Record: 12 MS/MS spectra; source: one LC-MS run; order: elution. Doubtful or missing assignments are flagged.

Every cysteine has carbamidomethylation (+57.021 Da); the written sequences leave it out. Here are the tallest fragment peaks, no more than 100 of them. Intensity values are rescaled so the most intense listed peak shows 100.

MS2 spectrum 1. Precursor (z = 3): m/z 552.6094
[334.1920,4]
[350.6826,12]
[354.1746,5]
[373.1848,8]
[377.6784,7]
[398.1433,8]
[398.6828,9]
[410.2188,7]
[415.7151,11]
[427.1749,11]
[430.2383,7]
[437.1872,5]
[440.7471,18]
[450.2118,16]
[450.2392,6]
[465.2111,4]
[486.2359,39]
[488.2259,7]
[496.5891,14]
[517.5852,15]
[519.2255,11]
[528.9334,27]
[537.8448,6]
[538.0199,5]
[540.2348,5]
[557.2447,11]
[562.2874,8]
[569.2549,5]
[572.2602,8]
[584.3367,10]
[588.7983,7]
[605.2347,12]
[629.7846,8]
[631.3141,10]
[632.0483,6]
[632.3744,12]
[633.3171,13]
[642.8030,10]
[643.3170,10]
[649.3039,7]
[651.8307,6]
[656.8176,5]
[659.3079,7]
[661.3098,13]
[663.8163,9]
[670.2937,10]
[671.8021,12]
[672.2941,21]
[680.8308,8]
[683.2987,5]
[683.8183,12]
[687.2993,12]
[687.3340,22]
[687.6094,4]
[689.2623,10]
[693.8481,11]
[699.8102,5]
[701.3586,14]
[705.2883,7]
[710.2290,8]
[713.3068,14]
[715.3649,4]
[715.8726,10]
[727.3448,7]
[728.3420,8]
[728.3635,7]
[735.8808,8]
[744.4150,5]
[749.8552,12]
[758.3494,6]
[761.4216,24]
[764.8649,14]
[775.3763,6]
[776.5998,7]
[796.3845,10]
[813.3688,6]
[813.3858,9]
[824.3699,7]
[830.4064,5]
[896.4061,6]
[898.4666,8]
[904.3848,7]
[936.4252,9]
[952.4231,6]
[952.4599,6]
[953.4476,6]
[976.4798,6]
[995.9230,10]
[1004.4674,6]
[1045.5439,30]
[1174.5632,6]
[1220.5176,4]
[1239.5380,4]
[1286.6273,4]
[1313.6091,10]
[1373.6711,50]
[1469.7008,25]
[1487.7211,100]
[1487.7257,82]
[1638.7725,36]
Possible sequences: {"APNAQEFHEETVRK": "99%"}
Matched peaks: 354.1746 b4, 465.2111 b5-NH3, 528.9334 y13+++, 632.3744 y5, 643.3170 y10-NH3++, 651.8307 y10++, 687.3340 y11++, 758.3494 b7, 761.4216 y6, 898.4666 y7, 1045.5439 y8, 1174.5632 y9, 1373.6711 y11, 1469.7008 y12-H2O, 1487.7257 y12

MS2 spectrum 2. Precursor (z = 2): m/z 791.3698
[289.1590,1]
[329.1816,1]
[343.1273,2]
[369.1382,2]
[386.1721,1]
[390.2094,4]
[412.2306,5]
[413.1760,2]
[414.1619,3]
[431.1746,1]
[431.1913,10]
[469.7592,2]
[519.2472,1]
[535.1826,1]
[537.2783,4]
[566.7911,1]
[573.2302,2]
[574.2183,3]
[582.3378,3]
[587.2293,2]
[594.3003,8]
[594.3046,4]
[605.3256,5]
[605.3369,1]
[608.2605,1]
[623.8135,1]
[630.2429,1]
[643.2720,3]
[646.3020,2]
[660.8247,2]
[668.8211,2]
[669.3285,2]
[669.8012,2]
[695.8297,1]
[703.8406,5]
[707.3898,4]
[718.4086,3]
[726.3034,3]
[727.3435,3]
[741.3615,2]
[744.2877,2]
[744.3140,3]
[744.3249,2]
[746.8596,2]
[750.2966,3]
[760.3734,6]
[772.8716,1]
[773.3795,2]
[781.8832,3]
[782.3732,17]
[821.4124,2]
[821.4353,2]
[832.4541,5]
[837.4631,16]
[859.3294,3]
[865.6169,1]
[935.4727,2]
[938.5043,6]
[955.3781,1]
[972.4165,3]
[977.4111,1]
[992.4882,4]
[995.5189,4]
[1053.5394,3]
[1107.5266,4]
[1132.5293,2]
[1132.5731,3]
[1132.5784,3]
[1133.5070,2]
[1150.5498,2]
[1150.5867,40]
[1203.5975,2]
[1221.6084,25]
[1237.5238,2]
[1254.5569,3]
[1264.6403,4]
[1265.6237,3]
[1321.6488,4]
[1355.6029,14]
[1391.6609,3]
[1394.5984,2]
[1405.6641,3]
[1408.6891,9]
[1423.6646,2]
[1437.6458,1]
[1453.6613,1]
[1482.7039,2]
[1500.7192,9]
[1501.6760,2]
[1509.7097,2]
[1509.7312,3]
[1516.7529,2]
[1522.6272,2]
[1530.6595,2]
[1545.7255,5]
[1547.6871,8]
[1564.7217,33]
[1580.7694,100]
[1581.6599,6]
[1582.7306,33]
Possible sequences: {"QVTM(+15.99)NGNNLGFTGGR": "90%"}
Matched peaks: 289.1590 y3, 329.1816 b3, 390.2094 y4, 537.2783 y5, 573.2302 b5-NH3, 594.3003 y6, 630.2429 b6-NH3, 707.3898 y7, 727.3435 y14++, 744.2877 b7-NH3, 782.3732 precursor-H2O++, 821.4353 y8, 935.4727 y9, 992.4882 y10, 1453.6613 y14

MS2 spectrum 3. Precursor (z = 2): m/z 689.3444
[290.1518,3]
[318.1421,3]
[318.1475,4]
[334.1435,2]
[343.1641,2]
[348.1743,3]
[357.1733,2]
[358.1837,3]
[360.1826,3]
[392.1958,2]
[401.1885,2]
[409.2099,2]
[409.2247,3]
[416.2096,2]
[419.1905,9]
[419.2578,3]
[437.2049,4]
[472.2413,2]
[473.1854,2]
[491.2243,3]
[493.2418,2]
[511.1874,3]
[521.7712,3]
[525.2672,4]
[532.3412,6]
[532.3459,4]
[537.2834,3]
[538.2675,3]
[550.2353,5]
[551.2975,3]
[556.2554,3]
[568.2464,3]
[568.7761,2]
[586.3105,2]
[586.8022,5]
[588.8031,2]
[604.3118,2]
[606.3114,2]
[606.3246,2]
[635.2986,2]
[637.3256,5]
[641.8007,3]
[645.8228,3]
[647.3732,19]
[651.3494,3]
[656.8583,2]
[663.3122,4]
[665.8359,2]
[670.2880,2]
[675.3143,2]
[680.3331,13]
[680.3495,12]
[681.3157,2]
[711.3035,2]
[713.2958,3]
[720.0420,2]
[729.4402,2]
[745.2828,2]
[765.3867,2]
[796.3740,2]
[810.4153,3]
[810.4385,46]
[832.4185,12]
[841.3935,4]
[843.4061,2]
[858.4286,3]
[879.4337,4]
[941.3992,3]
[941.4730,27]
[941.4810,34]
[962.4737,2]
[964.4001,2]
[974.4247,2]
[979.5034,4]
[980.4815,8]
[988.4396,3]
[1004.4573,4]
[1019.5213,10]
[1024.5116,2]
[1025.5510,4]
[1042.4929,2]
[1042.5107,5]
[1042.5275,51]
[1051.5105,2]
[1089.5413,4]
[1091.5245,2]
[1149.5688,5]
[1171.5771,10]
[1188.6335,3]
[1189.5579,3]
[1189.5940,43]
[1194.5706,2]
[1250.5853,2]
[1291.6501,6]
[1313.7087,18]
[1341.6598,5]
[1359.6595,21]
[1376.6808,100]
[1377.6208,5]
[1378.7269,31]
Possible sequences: {"STFTMYDLSGKK": "99%"}
Matched peaks: 318.1475 b3-H2O, 409.2099 a4, 419.1905 b4-H2O, 419.2578 y4, 437.2049 b4, 511.1874 int TMYD, 521.7712 y9++, 532.3459 y5, 550.2353 b5-H2O, 568.2464 b5, 645.8228 y11++, 647.3732 y6, 680.3331 precursor-H2O++, 713.2958 b6-H2O, 810.4385 y7, 941.3992 b8-H2O, 941.4730 y8, 1024.5116 y9-H2O, 1042.5275 y9, 1171.5771 y10-H2O, 1189.5940 y10

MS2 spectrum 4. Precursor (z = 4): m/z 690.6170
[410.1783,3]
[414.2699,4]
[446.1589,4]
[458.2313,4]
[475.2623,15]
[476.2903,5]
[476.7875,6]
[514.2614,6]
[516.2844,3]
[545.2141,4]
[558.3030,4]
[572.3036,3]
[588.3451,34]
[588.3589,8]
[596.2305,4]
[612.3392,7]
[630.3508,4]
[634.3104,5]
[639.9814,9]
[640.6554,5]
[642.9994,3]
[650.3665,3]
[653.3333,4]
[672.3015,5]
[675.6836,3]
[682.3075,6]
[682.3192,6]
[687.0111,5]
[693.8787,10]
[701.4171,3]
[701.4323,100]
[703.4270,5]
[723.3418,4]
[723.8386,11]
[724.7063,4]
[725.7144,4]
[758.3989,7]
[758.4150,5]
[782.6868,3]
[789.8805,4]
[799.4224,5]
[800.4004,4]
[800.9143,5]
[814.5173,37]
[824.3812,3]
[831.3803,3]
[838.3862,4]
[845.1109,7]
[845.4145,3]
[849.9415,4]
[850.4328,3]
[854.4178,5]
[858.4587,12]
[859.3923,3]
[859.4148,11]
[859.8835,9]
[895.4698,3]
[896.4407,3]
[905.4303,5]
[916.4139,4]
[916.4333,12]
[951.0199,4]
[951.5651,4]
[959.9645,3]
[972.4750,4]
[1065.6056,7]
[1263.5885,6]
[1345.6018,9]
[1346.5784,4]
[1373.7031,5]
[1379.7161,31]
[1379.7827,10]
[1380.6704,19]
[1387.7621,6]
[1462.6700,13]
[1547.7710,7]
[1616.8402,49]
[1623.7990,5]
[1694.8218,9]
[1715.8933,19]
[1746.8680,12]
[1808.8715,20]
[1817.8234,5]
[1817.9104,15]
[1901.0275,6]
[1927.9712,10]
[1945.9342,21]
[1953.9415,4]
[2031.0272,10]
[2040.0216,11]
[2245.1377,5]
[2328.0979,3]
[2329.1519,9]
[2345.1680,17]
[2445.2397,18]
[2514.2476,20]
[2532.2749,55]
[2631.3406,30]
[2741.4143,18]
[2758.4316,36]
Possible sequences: {"KVSVTDNDGKVTEYSANHIIIATGAR": "99%"}
Matched peaks: 410.1783 int SANH, 414.2699 b4, 458.2313 y5-NH3, 475.2623 y5, 476.2903 y9++, 476.7875 y9++ isotope, 514.2614 b10-NH3++, 572.3036 b11++, 588.3451 y6, 612.3392 y12++, 630.3508 b6, 687.0111 b19+++, 693.8787 y13++, 701.4323 y7, 724.7063 b20+++, 758.3989 y14++, 800.4004 y15-NH3++, 814.5173 y8, 849.9415 y16-NH3++, 858.4587 y16++, 859.4148 b8, 896.4407 b17-NH3++, 916.4333 b9, 951.0199 y18++, 951.5651 y9, 1065.6056 y10, 1373.7031 b13, 1616.8402 y15, 1623.7990 b15, 1694.8218 b16, 1715.8933 y16, 1808.8715 b17, 1901.0275 y18, 1945.9342 b18, 2245.1377 y21, 2329.1519 y22-NH3, 2445.2397 y23, 2514.2476 b24, 2532.2749 y24, 2631.3406 y25

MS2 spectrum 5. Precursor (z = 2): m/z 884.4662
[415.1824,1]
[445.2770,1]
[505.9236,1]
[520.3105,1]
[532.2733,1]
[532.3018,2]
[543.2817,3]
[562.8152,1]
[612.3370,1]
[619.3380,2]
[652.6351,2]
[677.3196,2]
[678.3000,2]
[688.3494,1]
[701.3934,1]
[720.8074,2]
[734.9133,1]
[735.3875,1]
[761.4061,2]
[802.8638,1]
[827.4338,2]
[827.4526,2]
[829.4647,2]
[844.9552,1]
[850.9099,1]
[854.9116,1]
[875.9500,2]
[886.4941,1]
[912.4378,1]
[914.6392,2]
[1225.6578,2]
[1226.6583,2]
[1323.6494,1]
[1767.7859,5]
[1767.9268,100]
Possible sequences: {"DLADKPNANPISSIQGK": "90%"}
Matched peaks: 415.1824 b4, 445.2770 y4, 532.3018 y5, 543.2817 b5, 619.3380 y6, 761.4061 y15-H2O++, 829.4647 y8, 875.9500 precursor-NH3++, 1225.6578 y12, 1226.6583 y12 isotope, 1323.6494 b13, 1767.9268 precursor

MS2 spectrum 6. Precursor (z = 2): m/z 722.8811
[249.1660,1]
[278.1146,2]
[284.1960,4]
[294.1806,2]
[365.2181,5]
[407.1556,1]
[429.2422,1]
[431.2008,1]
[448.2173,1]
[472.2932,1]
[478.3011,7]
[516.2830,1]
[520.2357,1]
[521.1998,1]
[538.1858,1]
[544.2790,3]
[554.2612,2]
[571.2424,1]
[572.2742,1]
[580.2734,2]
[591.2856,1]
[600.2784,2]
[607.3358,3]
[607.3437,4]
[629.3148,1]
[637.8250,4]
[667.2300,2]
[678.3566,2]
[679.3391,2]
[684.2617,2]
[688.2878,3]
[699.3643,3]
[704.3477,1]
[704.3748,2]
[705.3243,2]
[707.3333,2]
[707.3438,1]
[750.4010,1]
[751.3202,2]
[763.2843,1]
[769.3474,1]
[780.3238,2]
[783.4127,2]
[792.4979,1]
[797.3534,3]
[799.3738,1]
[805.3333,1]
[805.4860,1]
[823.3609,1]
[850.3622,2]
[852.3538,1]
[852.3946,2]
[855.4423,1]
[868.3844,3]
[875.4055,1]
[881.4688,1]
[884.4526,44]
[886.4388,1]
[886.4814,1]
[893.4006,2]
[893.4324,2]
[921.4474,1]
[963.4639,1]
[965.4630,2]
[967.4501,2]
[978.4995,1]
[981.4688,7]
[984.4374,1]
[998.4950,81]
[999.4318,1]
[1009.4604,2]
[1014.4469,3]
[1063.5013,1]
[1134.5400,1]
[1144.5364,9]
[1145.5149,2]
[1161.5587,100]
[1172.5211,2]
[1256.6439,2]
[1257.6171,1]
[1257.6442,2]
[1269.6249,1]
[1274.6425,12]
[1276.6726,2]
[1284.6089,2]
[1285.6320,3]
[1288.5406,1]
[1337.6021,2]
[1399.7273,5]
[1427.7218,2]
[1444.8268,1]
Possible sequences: {"K(+42.01)LYFNVDYNVK": "75%"}
Matched peaks: 278.1146 int YN, 284.1960 b2, 572.2742 y9-H2O++, 591.2856 b9-H2O++, 629.3148 y10-NH3++, 637.8250 y10++, 981.4688 y8-NH3, 998.4950 y8, 1144.5364 y9-NH3, 1161.5587 y9, 1257.6171 y10-NH3, 1274.6425 y10

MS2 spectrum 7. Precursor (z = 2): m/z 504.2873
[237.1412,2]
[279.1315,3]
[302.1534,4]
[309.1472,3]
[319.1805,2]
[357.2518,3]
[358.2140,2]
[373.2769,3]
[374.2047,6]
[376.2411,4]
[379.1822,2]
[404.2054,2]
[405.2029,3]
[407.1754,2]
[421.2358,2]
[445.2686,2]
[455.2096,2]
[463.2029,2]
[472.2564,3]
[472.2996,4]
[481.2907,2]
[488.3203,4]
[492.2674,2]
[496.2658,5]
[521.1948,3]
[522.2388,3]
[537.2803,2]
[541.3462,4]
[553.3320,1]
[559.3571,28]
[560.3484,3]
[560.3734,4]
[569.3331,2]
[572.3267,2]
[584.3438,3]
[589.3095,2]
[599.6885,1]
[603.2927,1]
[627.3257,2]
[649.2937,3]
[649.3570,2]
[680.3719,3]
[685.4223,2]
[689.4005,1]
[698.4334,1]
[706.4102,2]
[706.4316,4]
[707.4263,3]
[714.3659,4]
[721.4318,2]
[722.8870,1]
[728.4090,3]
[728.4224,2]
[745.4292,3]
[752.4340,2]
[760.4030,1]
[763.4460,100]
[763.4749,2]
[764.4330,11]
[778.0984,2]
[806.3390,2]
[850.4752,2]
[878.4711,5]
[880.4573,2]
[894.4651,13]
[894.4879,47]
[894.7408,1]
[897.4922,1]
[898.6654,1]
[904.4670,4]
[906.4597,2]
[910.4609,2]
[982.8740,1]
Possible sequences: {"LMGFALTVR": "99%"}
Matched peaks: 302.1534 b3, 407.1754 int MGFA, 488.3203 y4, 541.3462 y5-H2O, 559.3571 y5, 689.4005 y6-NH3, 706.4316 y6, 763.4460 y7, 894.4879 y8

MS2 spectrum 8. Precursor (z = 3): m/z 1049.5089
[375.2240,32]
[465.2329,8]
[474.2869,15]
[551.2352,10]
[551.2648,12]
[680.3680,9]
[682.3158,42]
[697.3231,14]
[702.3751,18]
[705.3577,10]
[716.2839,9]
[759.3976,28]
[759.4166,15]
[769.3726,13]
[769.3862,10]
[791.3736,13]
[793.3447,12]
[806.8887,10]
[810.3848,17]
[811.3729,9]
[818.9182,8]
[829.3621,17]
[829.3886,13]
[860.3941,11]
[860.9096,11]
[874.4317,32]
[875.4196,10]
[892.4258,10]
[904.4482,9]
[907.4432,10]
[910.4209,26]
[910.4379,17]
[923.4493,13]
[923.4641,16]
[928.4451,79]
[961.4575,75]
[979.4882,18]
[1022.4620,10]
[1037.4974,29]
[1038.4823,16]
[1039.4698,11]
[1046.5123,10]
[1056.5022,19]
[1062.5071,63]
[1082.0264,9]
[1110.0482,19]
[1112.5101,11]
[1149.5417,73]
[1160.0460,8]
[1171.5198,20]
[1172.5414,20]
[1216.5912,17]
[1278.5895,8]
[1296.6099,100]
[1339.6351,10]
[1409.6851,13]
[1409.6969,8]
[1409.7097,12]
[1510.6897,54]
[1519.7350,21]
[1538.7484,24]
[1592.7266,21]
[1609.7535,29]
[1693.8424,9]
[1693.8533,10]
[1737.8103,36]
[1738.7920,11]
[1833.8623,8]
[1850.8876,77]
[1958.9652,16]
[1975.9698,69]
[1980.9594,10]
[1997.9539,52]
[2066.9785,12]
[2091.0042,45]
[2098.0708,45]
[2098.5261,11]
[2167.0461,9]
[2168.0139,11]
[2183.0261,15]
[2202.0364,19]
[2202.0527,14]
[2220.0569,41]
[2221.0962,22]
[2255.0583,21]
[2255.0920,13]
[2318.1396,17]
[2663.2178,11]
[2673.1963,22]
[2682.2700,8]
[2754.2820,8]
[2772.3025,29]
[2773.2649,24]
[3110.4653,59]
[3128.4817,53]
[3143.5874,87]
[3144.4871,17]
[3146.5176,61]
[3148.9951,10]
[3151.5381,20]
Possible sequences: {"YTISSYNVGADPANGVQIFSTSDGNNVEVK": "99%"}
Matched peaks: 375.2240 y3, 465.2329 b4, 474.2869 y4, 697.3231 b6-H2O, 702.3751 y6, 705.3577 y13++, 759.3976 y7, 769.3726 y14++, 810.3848 y15-NH3++, 811.3729 b7-H2O, 818.9182 y15++, 829.3621 b7, 874.4317 y8, 904.4482 y17++, 910.4379 b8-H2O, 928.4451 b8, 961.4575 y9, 979.4882 y19-H2O++, 1037.4974 y20-NH3++, 1038.4823 b10-H2O, 1039.4698 b10-NH3, 1056.5022 b10, 1062.5071 y10, 1110.0482 y22++, 1149.5417 y11, 1171.5198 b11, 1216.5912 y24++, 1278.5895 y12-H2O, 1296.6099 y12, 1339.6351 b13, 1409.6851 y13, 1510.6897 b15, 1519.7350 y14-H2O, 1592.7266 b16-NH3, 1609.7535 b16, 1693.8424 y16, 1737.8103 b17, 1833.8623 b18-NH3, 1850.8876 b18, 1958.9652 y19-NH3, 1975.9698 y19, 1980.9594 b19-NH3, 1997.9539 b19, 2066.9785 b20-H2O, 2091.0042 y20, 2168.0139 b21-H2O, 2202.0364 y22-NH3, 2255.0583 b22-H2O, 2318.1396 y23, 2673.1963 b26, 2682.2700 y26, 2754.2820 b27-H2O, 2772.3025 b27, 3146.5176 precursor

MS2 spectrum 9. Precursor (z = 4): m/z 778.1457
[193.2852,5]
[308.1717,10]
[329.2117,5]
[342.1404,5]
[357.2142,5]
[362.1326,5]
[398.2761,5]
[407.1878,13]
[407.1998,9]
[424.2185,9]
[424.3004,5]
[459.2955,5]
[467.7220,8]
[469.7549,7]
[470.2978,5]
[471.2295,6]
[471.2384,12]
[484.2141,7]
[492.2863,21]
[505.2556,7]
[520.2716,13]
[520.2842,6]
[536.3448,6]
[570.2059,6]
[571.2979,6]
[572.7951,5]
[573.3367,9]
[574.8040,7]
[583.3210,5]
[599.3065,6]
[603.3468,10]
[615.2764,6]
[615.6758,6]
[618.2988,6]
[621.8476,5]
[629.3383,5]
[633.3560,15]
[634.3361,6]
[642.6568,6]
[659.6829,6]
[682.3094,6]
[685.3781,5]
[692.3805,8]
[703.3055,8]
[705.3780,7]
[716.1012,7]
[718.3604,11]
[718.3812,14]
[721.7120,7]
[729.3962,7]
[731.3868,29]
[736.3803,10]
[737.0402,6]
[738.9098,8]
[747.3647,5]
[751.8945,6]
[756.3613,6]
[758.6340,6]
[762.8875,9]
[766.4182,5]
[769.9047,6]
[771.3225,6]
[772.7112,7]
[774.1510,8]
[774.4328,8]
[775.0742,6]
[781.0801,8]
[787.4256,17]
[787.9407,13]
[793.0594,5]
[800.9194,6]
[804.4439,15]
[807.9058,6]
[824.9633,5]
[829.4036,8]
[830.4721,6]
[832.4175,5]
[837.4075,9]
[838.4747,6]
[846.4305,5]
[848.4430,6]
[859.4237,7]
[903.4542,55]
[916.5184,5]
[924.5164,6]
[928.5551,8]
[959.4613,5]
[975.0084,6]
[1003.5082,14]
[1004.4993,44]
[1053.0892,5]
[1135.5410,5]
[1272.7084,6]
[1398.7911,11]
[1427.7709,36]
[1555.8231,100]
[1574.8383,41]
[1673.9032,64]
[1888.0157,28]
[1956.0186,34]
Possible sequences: {"AVHYFIKPQETLFVVDSMTGQDAVNTAK": "99%"}
Matched peaks: 308.1717 b3, 459.2955 int LFVV, 471.2384 b4, 603.3468 y6, 618.2988 b5, 705.3780 b12-H2O++, 718.3812 y7, 731.3868 b6, 736.3803 b19+++, 829.4036 y8-NH3, 846.4305 y8, 903.4542 y9, 1004.4993 y10, 1135.5410 y11, 1427.7709 b12, 1574.8383 b13, 1673.9032 b14, 1888.0157 b16

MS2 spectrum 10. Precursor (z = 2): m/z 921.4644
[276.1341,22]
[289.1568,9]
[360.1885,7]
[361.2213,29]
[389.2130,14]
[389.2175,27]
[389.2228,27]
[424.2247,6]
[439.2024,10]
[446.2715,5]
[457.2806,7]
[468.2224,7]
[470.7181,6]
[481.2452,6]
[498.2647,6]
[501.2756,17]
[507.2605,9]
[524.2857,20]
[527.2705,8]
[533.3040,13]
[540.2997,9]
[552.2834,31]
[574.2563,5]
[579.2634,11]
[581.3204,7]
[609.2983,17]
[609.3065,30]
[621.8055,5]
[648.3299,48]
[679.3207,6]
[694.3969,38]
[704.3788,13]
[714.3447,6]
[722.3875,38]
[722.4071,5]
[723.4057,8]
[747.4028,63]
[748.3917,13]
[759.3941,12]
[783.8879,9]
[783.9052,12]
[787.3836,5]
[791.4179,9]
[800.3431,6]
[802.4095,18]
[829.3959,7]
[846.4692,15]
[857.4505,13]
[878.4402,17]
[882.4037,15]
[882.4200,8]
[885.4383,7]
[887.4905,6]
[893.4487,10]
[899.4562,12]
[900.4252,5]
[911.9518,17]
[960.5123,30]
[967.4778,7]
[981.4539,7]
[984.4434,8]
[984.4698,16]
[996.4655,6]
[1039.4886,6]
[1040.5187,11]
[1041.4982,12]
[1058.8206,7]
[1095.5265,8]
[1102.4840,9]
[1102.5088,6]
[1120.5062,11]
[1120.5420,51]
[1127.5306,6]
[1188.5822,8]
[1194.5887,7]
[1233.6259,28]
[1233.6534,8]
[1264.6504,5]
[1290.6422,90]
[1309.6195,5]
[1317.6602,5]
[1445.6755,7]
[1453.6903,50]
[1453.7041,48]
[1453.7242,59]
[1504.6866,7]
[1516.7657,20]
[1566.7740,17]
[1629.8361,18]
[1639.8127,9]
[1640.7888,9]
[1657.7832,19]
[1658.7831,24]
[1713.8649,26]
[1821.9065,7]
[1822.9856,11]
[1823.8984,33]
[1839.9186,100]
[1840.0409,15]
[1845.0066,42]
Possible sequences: {"GAFIYGICNVVDSSIAR": "99%"}
Matched peaks: 276.1341 b3, 361.2213 a4, 389.2175 b4, 424.2247 int FIY, 446.2715 y4, 481.2452 int FIYG, 524.2857 a5, 533.3040 y5, 552.2834 b5, 609.3065 b6, 648.3299 y6, 694.3969 a7, 704.3788 b7-H2O, 722.3875 b7, 747.4028 y7, 783.9052 y14++, 846.4692 y8, 882.4200 b8, 960.5123 y9, 996.4655 b9, 1095.5265 b10, 1120.5420 y10, 1194.5887 b11, 1233.6259 y11, 1290.6422 y12, 1309.6195 b12, 1453.7041 y13, 1566.7740 y14, 1713.8649 y15

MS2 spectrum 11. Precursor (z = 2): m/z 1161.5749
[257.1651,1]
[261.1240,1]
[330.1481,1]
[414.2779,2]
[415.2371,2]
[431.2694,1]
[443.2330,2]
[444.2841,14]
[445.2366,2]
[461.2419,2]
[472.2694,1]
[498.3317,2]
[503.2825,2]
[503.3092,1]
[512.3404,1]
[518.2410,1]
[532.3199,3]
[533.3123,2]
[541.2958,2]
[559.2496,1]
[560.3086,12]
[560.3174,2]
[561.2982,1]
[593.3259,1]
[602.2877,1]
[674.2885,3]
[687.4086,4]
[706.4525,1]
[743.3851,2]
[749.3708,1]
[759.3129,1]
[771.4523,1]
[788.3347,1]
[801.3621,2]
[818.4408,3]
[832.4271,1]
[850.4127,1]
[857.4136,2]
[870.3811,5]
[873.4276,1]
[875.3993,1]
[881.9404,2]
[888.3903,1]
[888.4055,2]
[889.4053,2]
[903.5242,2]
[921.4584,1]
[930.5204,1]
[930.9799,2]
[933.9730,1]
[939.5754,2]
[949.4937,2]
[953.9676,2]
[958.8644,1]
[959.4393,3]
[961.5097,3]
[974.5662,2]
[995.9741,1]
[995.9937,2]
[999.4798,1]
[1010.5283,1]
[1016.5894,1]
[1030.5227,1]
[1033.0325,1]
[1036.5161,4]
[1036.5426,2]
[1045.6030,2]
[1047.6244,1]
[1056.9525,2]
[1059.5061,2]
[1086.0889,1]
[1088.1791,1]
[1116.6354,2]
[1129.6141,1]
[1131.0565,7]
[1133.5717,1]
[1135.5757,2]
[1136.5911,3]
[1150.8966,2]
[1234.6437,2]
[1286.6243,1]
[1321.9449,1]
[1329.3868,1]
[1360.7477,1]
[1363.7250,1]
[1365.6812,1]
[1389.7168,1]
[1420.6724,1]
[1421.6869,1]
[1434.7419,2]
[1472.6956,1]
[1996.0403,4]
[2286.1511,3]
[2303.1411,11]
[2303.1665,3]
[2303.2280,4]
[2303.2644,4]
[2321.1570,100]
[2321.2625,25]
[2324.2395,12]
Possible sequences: {"ETVSEENVAEVVSMMSGVPVTK": "90%"}
Matched peaks: 444.2841 y4, 687.4086 y7, 818.4408 y8, 870.3811 b8-H2O, 888.3903 b8, 949.4937 y9, 959.4393 b9, 1036.5161 y10, 1135.5757 y11, 1234.6437 y12, 1286.6243 b12, 1363.7250 y13, 1434.7419 y14

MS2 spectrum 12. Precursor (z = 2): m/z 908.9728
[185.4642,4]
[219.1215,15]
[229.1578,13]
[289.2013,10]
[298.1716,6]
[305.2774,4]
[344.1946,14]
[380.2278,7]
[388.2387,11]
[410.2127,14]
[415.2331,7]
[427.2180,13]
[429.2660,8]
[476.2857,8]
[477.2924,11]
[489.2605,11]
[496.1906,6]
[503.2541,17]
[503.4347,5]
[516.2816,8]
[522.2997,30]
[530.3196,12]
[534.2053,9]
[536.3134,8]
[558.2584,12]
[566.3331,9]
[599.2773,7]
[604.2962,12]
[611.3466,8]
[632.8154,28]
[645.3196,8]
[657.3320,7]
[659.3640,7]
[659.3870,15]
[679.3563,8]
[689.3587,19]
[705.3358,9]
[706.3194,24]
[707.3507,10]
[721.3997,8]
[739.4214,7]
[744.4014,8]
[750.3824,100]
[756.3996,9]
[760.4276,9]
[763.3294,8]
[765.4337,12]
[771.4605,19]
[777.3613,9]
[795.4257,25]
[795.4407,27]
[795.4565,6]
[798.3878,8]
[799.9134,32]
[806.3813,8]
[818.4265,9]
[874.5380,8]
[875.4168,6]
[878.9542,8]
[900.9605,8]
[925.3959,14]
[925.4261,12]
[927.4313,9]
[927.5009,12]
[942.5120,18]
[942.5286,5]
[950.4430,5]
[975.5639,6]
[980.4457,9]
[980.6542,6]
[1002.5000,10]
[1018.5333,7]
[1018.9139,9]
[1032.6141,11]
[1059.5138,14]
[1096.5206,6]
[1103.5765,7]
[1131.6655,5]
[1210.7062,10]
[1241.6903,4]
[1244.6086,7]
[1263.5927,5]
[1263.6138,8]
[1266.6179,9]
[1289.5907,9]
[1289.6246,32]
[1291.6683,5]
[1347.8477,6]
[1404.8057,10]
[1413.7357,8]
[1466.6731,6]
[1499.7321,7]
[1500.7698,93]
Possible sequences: {"AFVPLSEMFGYVTSLR": "99%"}
Matched peaks: 415.2331 b4, 427.2180 int PLSE, 476.2857 y4, 558.2584 int PLSEM, 645.3196 y11++, 721.3997 y6-NH3, 744.4014 b7, 750.3824 y13++, 795.4407 y7, 799.9134 y14++, 875.4168 b8, 942.5120 y8, 1289.6246 y11, 1499.7321 y13

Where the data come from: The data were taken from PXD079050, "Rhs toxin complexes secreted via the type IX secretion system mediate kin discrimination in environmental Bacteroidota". Sample from Chryseobacterium nematophagum. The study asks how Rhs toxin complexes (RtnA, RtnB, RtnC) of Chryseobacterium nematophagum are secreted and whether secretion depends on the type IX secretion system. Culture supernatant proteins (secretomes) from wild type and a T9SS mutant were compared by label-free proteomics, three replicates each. Conditions of this sample: material: culture supernatant (secreted proteins); genotype: wild type; time: overnight culture; extract: TCA precipitation. Proteolytic enzyme: trypsin. Analysis was carried out on timsTOF HT.